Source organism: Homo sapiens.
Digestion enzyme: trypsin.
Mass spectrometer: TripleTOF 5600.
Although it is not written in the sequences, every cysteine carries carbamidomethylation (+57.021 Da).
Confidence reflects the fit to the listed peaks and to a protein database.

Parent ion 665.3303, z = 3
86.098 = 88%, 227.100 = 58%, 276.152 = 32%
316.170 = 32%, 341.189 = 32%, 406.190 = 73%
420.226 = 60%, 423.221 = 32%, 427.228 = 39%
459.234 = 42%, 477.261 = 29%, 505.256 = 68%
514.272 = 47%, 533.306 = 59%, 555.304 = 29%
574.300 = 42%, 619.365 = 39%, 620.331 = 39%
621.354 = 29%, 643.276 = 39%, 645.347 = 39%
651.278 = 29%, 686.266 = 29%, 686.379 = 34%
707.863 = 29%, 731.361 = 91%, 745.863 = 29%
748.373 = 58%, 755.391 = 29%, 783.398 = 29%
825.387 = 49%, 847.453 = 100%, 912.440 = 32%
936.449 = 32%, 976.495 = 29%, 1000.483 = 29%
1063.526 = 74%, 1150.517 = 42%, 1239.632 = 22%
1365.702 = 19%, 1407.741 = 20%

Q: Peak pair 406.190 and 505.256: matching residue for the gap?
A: Measured gap 99.066 versus residue mass 99.068: a match to valine (V).

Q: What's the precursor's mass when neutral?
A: 1992.969 Da; that is (m/z − 1.00728) times 3.

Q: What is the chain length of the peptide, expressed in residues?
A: Its length is 17 residues.

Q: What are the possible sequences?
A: EYLVPELSSEVQSLWSK [very strong]

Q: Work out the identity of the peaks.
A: y7 847.453 | b6 731.361 | Imm-L/I 86.098 | y9 1063.526 | b3 406.190 | b4 505.256 | y3 420.226 | y4 533.306 | int(PE) 227.100 | y5 620.331 | b9-H2O 1000.483 | a4 477.261 | y8 976.495

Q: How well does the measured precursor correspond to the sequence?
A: The error is -17.7 ppm, given a calculated m/z of 665.3421.

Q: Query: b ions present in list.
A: b3, b4 and b6.

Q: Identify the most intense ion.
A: The signal at m/z 847.453 corresponds to y7, namely the last 7 residues (VQSLWSK), charge 1+.

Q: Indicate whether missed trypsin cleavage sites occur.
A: There are none.